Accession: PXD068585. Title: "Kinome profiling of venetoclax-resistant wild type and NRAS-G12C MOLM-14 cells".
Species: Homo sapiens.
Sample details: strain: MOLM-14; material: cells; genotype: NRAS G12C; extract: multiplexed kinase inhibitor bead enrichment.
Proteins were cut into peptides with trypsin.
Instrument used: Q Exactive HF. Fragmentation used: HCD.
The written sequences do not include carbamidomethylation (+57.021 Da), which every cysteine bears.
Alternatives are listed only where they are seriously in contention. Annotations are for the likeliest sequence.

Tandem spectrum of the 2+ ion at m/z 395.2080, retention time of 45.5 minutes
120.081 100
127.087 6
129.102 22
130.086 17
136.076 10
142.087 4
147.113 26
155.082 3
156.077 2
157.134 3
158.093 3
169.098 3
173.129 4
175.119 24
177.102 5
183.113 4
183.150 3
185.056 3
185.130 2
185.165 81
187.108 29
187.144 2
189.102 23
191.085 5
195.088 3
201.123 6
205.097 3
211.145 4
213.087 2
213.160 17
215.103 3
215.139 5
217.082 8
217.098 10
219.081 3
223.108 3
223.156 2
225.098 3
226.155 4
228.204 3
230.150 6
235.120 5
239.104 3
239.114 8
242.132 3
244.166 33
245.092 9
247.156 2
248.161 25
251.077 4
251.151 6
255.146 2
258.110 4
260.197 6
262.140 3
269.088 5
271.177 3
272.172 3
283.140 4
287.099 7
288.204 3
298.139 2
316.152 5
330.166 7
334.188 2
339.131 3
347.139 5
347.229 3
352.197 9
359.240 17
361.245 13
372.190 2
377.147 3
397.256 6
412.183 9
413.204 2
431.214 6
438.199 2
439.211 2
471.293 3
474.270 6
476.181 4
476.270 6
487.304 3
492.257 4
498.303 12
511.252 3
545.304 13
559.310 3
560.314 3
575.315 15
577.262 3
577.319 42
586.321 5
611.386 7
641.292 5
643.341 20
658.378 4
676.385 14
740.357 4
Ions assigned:
m/z 175.119: y1 +R
m/z 288.204: y2 +I
m/z 359.240: y3 +A
m/z 474.270: y4 +D
m/z 575.315: y5 +T
m/z 215.103: b2 +DV
m/z 316.152: b3 +T
m/z 158.093: y1-NH3
m/z 271.177: y2-NH3
m/z 298.139: b3-H2O
m/z 187.108: a2
Best candidate: DVTDAIR
Reliability: 0.90
PTMs: none | Formula: C32H56N10O13 | Calculated monoisotopic mass: 788.4028 Da | Explained intensity: 12% | Residues whose order the peaks leave open: D1-V2
Apparently also in the isolation window: M(ox)AQEVLTHLK [z=3] - y1 147.113, b2 219.081, y2 260.197, b3 347.139, y3 397.256, b4 476.181, y4 498.303, y5 611.386